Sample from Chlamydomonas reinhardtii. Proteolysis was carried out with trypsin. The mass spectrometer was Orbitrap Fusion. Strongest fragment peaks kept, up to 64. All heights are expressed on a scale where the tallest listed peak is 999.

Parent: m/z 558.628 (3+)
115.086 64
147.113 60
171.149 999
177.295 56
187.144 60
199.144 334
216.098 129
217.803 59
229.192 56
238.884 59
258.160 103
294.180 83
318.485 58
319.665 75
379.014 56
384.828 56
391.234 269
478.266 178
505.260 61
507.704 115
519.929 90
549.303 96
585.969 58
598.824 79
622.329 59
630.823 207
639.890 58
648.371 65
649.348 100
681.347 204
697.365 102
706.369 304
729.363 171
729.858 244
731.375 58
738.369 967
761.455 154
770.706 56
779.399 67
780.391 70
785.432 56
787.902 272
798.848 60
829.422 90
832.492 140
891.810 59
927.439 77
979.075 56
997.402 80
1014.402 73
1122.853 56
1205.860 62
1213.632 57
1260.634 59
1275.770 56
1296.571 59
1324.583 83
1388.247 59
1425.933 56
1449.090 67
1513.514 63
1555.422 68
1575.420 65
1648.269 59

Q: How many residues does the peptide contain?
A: Length: 16 residues.

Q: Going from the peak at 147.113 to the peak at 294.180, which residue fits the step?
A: The interval measures 147.067 and matches phenylalanine (F), residue mass 147.068.

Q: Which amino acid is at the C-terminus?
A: K, that is, lysine.

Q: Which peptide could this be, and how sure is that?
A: VVNTGSM(+15.99)HALVASPFK
Reliability: 0.99
Other candidates: none found

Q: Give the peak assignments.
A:
y1 147.113
a2 171.149
b2 199.144
internal NT 216.098
y2 294.180
y3 391.234
y4 478.266
y5 549.303
y12-CH4SO^2 598.824
y12^2 630.823
y6 648.371
y13-CH4SO^2 649.348
y13^2 681.347
y14-CH4SO^2 706.369
y14-H2O^2 729.363
y14-NH3^2 729.858
y14^2 738.369
y7 761.455
y15^2 787.902
y8 832.492
y12 1260.634

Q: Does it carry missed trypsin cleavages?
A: No site was missed.

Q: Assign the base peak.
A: It is a2 at m/z 171.149: the first 2 residues (VV), charge 1+, minus CO.

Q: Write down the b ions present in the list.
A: b2.